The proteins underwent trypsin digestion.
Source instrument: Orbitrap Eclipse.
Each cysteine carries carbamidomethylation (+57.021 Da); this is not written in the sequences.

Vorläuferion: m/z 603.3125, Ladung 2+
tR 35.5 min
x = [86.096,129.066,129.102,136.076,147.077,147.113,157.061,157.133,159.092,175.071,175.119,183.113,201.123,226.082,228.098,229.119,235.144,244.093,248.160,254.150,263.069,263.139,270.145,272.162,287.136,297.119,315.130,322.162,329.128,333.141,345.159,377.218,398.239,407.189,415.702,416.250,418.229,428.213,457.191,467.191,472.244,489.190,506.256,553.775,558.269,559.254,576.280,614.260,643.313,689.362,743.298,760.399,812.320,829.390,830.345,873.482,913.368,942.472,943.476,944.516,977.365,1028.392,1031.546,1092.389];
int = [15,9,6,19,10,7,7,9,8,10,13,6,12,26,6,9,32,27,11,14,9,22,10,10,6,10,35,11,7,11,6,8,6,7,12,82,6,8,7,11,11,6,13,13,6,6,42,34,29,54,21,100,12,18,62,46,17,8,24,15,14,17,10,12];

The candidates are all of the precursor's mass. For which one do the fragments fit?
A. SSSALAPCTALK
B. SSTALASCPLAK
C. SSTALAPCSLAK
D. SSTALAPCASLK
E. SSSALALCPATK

Choice E, SSSALALCPATK.

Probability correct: 99%
Ions assigned:
- 147.113: y1+
- 248.160: y2+
- 416.250: y4+
- 576.280: y5+
- 689.362: y6+
- 760.399: y7+
- 873.482: y8+
- 944.516: y9+
- 1031.546: y10+
- 175.071: b2+
- 333.141: b4+
- 129.102: y1-H2O+
- 398.239: y4-H2O+
- 558.269: y5-H2O+
- 559.254: y5-NH3+
- 157.061: b2-H2O+
- 244.093: b3-H2O+
- 315.130: b4-H2O+
- 428.213: b5-H2O+
- 147.077: a2+
- 254.150: int SAL-H2O
- 270.145: int PAT
- 272.162: int SAL
- 329.128: int CPA
- 345.159: int ALC
- 86.096: imm(L/I)